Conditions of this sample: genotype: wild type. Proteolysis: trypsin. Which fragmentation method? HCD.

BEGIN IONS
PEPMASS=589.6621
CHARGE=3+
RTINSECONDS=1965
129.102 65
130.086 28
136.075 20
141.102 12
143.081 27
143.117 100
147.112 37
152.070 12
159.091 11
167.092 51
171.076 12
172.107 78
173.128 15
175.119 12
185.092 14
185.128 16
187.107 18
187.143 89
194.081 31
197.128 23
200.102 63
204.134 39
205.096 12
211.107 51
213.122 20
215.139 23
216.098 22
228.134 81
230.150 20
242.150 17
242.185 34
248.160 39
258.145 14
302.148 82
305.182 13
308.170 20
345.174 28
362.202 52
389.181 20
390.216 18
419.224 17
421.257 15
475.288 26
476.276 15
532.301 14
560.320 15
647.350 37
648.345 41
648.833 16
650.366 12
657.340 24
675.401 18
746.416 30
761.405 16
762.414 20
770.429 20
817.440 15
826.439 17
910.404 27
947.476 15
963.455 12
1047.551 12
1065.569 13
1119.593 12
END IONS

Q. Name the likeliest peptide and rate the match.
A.
  VQLLH(+57.02)TQNTSLINTK (prob. 90%)

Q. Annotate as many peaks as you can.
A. 147.112 y1, 248.160 y2, 362.202 y3, 475.288 y4, 675.401 y6, 1119.593 y10, 657.340 y11++, 770.429 y13++, 228.134 b2, 129.102 y1-H2O, 130.086 y1-NH3, 230.150 y2-H2O, 345.174 y3-NH3, 648.833 y11-NH3++, 211.107 b2-NH3, 421.257 int LLH(+57.02)